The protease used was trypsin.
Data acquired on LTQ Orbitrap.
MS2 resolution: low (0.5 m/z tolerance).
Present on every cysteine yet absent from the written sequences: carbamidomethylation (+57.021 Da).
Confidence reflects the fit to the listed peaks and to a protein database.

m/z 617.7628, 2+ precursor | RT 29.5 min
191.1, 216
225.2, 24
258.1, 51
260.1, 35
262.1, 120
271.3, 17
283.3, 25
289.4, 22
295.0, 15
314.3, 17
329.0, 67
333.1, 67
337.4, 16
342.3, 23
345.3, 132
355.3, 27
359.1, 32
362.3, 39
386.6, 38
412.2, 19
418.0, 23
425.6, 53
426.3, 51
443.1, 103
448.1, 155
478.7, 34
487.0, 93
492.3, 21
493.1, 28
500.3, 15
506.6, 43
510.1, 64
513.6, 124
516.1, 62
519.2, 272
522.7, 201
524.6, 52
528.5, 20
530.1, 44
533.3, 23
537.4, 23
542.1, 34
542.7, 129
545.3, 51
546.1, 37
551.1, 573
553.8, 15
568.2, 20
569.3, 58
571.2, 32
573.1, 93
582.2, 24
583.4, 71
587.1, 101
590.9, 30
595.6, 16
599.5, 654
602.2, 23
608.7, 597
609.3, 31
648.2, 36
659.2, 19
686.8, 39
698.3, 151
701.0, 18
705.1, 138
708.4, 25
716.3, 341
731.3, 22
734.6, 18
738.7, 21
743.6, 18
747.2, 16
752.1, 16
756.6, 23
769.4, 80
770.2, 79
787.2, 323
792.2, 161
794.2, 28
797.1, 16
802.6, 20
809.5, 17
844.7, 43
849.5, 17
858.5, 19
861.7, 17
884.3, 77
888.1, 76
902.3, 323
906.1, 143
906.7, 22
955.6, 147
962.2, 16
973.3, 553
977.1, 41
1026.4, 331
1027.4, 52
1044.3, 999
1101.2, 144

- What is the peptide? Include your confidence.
  SLGANSGEADAAGD 99%

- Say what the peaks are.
  191.1 y(2), 258.1 b(3), 262.1 y(3), 329.0 b(4), 333.1 y(4), 443.1 b(5), 448.1 y(5), 519.2 y(6), 530.1 b(6), 569.3 b(7)-H2O, 587.1 b(7), 608.7 prec-H2O^2, 648.2 y(7), 698.3 b(8)-H2O, 705.1 y(8), 716.3 b(8), 787.2 b(9), 792.2 y(9), 884.3 b(10)-H2O, 888.1 y(10)-H2O, 902.3 b(10), 906.1 y(10), 973.3 b(11), 1026.4 b(12)-H2O, 1044.3 b(12), 1101.2 b(13)